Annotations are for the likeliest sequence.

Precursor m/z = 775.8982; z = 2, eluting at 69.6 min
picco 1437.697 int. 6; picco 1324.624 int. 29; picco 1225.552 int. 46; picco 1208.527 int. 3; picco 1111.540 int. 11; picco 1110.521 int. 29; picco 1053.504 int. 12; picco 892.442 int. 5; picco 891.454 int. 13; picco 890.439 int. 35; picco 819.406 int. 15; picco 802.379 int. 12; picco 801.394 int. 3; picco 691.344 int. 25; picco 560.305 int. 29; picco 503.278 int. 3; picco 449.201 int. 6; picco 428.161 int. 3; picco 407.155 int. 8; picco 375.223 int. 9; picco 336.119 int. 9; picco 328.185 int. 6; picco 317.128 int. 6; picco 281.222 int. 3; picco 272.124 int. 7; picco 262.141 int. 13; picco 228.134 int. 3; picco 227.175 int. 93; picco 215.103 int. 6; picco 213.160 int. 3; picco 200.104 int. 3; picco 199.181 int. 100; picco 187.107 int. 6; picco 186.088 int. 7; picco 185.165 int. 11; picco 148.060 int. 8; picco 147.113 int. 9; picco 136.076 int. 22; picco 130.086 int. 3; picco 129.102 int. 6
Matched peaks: y1-18 at 129.102 | y1-17 at 130.086 | imm Y at 136.076 | y1 at 147.113 | internal LV-28 at 185.165 | internal GQ at 186.088 | internal VD-28 at 187.107 | a2 at 199.181 | internal AQ at 200.104 | internal LV at 213.160 | internal VD at 215.103 | b2 at 227.175 | y2 at 262.141 | internal VDG at 272.124 | internal QMG at 317.128 | internal LVD at 328.185 | internal DGY at 336.119 | y3 at 375.223 | internal DGYA at 407.155 | y4 at 503.278 | y5 at 560.305 | y6 at 691.344 | y7-18 at 801.394 | y7-17 at 802.379 | y7 at 819.406 | y8 at 890.439 | y9 at 1053.504 | y10 at 1110.521 | y11-17 at 1208.527 | y11 at 1225.552 | y12 at 1324.624 | y13 at 1437.697
Interpretation: ILVDGYAQMGQIDK
Confidence: confident
Chemical formula: C68H111N17O22S
Mass error: +0.5 ppm
Share of listed intensity explained: 92%
Bonds covered: 13 of 13
Precursor neutral mass: 1549.782 Da

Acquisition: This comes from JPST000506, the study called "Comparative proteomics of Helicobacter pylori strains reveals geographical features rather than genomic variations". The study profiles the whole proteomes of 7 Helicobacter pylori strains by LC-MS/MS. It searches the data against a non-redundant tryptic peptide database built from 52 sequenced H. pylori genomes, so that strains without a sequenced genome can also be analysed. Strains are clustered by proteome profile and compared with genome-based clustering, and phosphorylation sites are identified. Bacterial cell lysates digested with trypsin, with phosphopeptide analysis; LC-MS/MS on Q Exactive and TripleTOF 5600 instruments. Sample conditions: organism: Helicobacter pylori. Peptides were produced with trypsin as the protease.